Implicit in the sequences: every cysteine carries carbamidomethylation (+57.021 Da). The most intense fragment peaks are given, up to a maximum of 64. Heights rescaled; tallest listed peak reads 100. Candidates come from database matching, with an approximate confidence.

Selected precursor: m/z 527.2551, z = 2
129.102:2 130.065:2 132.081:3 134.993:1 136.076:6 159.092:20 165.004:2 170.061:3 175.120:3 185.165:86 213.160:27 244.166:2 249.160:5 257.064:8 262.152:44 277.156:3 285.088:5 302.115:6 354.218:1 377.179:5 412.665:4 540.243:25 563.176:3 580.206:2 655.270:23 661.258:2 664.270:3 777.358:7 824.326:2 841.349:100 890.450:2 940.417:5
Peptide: LVWDYDSR
Confidence: very strong
Competing matches: nothing close
Chemical formula: C48H68N12O15 | Calculated mass: 1052.4927 Da | Mass error: +2.8 ppm | Intensity explained: 87% | Bond coverage: 7 of 7 | Stretches of unproven order: none
Fragment matches:
136.076: Imm-Y
159.092: Imm-W
175.120: y1
185.165: a2
213.160: b2
262.152: y2
302.115: internal WD
377.179: y3
412.665: y6-NH3++
540.243: y4
580.206: internal WDYD
655.270: y5
824.326: y6-NH3
841.349: y6
940.417: y7

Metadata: The sample was prepared from Homo sapiens. These are HCD spectra.